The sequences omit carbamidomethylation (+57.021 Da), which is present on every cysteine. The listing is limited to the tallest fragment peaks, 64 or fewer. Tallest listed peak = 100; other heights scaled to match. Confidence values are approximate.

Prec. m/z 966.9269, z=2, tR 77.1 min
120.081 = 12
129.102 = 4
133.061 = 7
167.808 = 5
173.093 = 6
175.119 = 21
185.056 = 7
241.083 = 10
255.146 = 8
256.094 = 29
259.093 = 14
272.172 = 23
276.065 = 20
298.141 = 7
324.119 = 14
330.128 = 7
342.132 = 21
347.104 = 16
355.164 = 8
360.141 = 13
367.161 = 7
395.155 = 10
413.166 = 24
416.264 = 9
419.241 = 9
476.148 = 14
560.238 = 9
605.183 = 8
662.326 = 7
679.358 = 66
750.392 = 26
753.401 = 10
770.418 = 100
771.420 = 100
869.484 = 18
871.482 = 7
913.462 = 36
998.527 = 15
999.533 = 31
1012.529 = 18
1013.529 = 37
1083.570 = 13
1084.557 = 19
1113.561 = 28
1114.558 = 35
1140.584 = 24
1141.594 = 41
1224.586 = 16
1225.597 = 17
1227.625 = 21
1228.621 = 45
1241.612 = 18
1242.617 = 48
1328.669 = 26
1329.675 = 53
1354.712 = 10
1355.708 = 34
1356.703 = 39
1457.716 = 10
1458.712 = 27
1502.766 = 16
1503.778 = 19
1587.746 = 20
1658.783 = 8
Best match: DCAEETSGAVYAPYFPR
Certainty: very strong
Mods: only the fixed ones
Formula: C85H121N21O29S
Theoretical neutral mass: 1931.8360 Da
Error: +1.7 ppm
Intensity explained: 27%
Organism: Toxoplasma gondii
Neutral mass: 1931.839 Da
Order not fixed by the main ion series: D1-C2, P13-Y14
Explained peaks:
175.12  y1
272.17  y2
419.24  y3
679.36  y5
750.39  y6
913.46  y7
1012.53  y8
1083.57  y9
1140.58  y10
1227.63  y11
1328.67  y12
1457.72  y13
276.07  b2
347.10  b3
476.15  b4
605.18  b5
255.15  y2-NH3
662.33  y5-NH3
330.13  internal AEE
120.08  imm. F
Likely also present: EETAFLQDEVPGAELQR, 2+, precursor 966.47. Ions: b2 259.09, b3 360.14, y3 416.26, y7 770.42, y8 869.48, y9 998.53, y10 1113.56, y11 1241.61

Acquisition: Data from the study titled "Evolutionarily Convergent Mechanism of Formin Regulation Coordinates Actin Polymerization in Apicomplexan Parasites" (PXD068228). The biological source of the sample is Toxoplasma gondii ME49. The sample: strain: ME49; extract: in-gel tryptic digest. Digested with trypsin. Measured on Orbitrap Eclipse.